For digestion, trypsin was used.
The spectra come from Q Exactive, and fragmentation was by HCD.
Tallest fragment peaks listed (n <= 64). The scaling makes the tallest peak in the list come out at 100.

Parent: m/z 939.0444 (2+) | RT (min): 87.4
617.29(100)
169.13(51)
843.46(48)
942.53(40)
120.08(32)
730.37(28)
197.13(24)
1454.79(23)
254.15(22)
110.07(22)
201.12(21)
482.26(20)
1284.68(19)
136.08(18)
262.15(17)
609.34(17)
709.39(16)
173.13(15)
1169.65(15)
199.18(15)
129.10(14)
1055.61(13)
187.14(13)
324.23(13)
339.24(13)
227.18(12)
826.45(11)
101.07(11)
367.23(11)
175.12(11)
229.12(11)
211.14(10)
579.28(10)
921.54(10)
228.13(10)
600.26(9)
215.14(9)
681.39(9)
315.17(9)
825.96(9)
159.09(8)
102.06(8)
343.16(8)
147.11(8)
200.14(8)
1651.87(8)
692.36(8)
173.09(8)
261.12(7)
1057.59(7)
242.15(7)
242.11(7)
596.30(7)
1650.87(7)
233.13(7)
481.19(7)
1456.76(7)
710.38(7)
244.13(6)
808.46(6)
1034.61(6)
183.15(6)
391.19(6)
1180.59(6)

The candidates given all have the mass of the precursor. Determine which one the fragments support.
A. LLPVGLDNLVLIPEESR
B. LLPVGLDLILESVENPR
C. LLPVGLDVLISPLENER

Answer: A
Matches among the b and y ions: 14 for A, 7 for B and 7 for C.

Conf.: 99%
Peak identities:
* 617.29 = y5
* 169.13 = int PV-28
* 843.46 = y7
* 942.53 = y8
* 730.37 = y6
* 197.13 = int PV
* 1454.79 = y13
* 254.15 = int PVG
* 201.12 = int LD-28
* 482.26 = int PVGLD
* 1284.68 = y11
* 262.15 = y2
* 1169.65 = y10
* 199.18 = a2
* 1055.61 = y9
* 324.23 = b3
* 227.18 = b2
* 367.23 = int LPVG
* 175.12 = y1
* 229.12 = int LD
* 211.14 = int LP
* 228.13 = int NL
* 600.26 = y5-17
* 825.96 = y15^2+
* 102.06 = imm E
* 343.16 = int LDN
* 200.14 = int NL-28
* 183.15 = int LP-28
* 391.19 = y3